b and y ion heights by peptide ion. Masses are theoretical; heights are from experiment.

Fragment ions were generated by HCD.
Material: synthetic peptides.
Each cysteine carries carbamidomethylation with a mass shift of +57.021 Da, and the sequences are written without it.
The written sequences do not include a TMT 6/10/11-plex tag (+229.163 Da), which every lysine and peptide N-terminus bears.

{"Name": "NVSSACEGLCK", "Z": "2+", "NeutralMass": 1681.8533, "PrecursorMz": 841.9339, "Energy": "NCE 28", "masses": [344.213, 376.276, 443.282, 530.314, 536.306, 617.346, 649.390, 688.383, 706.412, 835.455, 848.413, 977.456, 995.485, 1034.477, 1066.522, 1147.562, 1153.554, 1240.586, 1307.592, 1339.655], "heights": [87, 54, 100, 45, 48, 29, 9, 36, 69, 24, 21, 38, 27, 11, 18, 16, 22, 50, 11, 18], "label": ["b_1", "y_1", "b_2", "b_3", "y_2", "b_4", "y_3", "b_5", "y_4", "y_5", "b_6", "b_7", "y_6", "b_8", "y_7", "b_9", "y_8", "y_9", "b_10", "y_10"]}

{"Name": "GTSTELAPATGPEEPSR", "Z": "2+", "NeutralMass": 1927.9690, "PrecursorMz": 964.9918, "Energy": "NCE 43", "masses": [175.119, 262.151, 287.192, 359.204, 388.239, 475.271, 488.246, 576.319, 617.289, 705.362, 714.342, 771.363, 818.446, 872.411, 889.483, 943.448, 986.536, 1040.501, 1057.573, 1111.538, 1158.620, 1215.642, 1224.622, 1353.664, 1454.712, 1541.744, 1642.792, 1754.865], "heights": [36, 4, 24, 94, 20, 21, 28, 23, 2, 100, 11, 14, 47, 6, 36, 4, 2, 29, 4, 12, 1, 1, 9, 3, 2, 2, 1, 2], "label": ["y_1", "y_2", "b_1", "y_3", "b_2", "b_3", "y_4", "b_4", "y_5", "b_5", "y_6", "y_7", "b_6", "y_8", "b_7", "y_9", "b_8", "y_10", "b_9", "y_11", "b_10", "b_11", "y_12", "y_13", "y_14", "y_15", "y_16", "b_16"]}

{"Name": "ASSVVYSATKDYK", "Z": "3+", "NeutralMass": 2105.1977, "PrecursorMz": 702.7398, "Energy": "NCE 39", "masses": [301.207, 376.276, 388.239, 475.271, 506.316, 539.339, 556.839, 574.340, 592.358, 635.874, 654.366, 673.408, 717.406, 726.927, 766.940, 784.440, 836.472, 859.990, 865.972, 903.506, 923.504, 994.541, 1095.588, 1270.741, 1433.804], "heights": [41, 94, 26, 45, 13, 100, 18, 66, 12, 14, 30, 61, 15, 7, 18, 44, 21, 7, 8, 12, 11, 10, 5, 7, 6], "label": ["b_1", "y_1", "b_2", "b_3", "y_4^2", "y_2", "y_5^2", "b_4", "y_6^2", "y_7^2", "y_3", "b_5", "y_8^2", "b_10^2", "y_9^2", "b_11^2", "b_6", "y_11^2", "b_12^2", "y_12^2", "b_7", "b_8", "b_9", "y_7", "y_8"]}

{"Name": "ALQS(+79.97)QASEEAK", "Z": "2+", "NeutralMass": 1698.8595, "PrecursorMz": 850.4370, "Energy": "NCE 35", "masses": [301.207, 376.276, 414.291, 447.313, 542.350, 576.355, 705.398, 792.430, 863.467, 908.444, 991.526], "heights": [84, 55, 70, 52, 44, 29, 16, 100, 32, 4, 19], "label": ["b_1", "y_1", "b_2", "y_2", "b_3", "y_3", "y_4", "y_5", "y_6", "b_6", "y_7"]}

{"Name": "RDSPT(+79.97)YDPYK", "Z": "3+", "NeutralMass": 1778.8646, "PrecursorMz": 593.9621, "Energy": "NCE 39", "masses": [193.639, 251.153, 294.669, 318.700, 343.195, 376.213, 376.276, 386.271, 433.702, 501.298, 539.339, 572.747, 588.330, 636.392, 685.383, 751.419, 914.482], "heights": [2, 16, 10, 16, 2, 2, 43, 2, 1, 8, 29, 3, 2, 100, 1, 10, 3], "label": ["b_1^2", "b_2^2", "b_3^2", "y_3^2", "b_4^2", "y_4^2", "y_1", "b_1", "b_5^2", "b_2", "y_2", "b_7^2", "b_3", "y_3", "b_4", "y_4", "y_5"]}